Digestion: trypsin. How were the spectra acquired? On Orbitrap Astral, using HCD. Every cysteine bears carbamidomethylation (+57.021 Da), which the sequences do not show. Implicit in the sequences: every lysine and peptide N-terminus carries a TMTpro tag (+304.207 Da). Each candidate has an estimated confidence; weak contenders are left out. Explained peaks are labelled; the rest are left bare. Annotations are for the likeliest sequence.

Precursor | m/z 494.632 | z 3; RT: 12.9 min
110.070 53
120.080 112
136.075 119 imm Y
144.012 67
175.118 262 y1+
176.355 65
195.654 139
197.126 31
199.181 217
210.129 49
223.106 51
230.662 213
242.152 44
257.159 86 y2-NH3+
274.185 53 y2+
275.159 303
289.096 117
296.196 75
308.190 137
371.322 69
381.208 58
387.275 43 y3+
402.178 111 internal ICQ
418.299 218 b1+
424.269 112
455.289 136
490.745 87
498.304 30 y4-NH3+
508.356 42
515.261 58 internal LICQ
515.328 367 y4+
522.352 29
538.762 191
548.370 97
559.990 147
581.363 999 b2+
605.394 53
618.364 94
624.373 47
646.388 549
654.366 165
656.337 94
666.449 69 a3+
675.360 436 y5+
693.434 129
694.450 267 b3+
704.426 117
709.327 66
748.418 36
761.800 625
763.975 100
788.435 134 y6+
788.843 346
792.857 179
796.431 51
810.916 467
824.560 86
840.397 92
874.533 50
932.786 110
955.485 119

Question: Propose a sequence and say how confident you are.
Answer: IYLICQIVR
Confidence: 99%